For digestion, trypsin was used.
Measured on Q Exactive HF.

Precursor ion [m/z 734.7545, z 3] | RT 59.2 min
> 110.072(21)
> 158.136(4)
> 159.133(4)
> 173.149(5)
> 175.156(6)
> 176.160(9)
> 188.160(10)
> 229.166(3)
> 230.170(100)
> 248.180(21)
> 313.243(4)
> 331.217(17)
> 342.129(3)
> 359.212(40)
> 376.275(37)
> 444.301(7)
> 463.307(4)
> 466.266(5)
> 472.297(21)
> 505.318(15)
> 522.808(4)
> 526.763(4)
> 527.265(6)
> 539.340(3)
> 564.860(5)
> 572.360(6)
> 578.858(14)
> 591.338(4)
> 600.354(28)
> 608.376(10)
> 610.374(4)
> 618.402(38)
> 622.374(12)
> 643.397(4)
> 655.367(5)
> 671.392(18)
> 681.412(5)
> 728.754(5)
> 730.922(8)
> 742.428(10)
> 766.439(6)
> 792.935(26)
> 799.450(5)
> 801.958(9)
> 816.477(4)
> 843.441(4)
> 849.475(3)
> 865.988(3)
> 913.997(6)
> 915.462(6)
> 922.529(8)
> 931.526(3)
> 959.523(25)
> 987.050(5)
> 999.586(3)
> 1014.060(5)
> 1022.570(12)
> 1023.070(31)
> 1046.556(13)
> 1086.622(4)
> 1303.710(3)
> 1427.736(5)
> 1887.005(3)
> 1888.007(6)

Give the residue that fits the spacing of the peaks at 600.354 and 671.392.
The gap comes to 71.038. The residue that fits is alanine (A), residue mass 71.037.

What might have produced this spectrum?
(+229.16)-ELQAAGK(+229.16)SPEDIEK(+229.16) (firm, 99%)

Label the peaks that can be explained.
230.170: tag ion, 331.217: a1, 342.129: PED internal, 359.212: b1, 376.275: y1, 444.301: a2, 472.297: b2, 505.318: y2, 572.360: a3, 578.858: b7²⁺, 600.354: b3, 618.402: y3, 622.374: b8²⁺, 643.397: a4, 671.392: b4, 728.754: parent-H2O³⁺, 730.922: y9²⁺, 742.428: b5, 766.439: y10²⁺, 792.935: b11²⁺, 799.450: b6, 801.958: y11²⁺, 849.475: b12²⁺, 865.988: y12²⁺, 913.997: b13²⁺, 922.529: y13²⁺, 959.523: y6, 1046.556: y7

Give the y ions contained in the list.
y1, y2, y3, y6, y7, y9, y10, y11, y12 and y13.

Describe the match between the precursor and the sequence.
Calculation gives m/z 734.7577, hence an error of -4.3 ppm.